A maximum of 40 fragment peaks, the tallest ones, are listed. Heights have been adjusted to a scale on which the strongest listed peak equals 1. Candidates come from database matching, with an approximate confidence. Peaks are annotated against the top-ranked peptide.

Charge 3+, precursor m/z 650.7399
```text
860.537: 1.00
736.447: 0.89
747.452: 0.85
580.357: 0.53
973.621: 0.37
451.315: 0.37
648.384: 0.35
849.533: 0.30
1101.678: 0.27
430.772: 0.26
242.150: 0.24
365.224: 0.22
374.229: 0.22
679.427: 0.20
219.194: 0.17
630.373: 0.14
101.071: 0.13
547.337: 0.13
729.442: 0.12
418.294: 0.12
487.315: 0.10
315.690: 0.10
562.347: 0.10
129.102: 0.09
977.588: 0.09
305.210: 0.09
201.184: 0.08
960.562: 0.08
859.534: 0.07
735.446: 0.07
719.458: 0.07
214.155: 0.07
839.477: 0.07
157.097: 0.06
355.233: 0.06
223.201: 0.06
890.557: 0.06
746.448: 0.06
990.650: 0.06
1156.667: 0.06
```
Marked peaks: 451.32 is y1 +K[iTRAQ8plex], 580.36 is y2 +E, 679.43 is y3 +V, 736.45 is y4 +G, 849.53 is y5 +L, 977.59 is y6 +Q, 418.29 is b1 +[iTRAQ8plex]-L, 547.34 is b2 +E, 648.38 is b3 +T, 747.45 is b4 +V, 860.54 is b5 +L, 973.62 is b6 +L, 1101.68 is b7 +Q, 562.35 is y2-H2O, 960.56 is y6-NH3, 630.37 is b3-H2O, 729.44 is b4-H2O, 719.46 is a4, 129.10 is int GV-CO, 157.10 is int GV, 214.16 is int LQ-CO, 242.15 is int LQ, 355.23 is int LLQ, 101.07 is Q immonium, 305.21 is intact tag
Sequence: [iTRAQ8plex]-LETVLLQLGVEK[iTRAQ8plex] [near certain]
Modifications: an iTRAQ 8-plex tag on the N-terminus and an iTRAQ 8-plex tag on K12 | Molecular formula: C75[13C]14H156N20[15N]2O25 | Monoisotopic mass: 1949.2022 Da | Backbone bonds with an ion: 11 of 11 | Taxon: Phaeodactylum tricornutum | Order not fixed by the main ion series: none

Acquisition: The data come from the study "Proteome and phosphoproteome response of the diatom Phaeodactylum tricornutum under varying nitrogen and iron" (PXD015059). The sample was obtained from Phaeodactylum tricornutum. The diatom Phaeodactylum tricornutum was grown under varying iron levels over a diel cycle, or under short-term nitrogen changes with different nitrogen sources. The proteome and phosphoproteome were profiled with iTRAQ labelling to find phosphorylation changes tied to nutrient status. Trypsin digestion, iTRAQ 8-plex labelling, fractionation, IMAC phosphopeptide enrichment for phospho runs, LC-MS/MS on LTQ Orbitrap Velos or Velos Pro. Conditions of this sample: material: cells. Proteolytic enzyme: trypsin. The data come from LTQ Orbitrap Velos.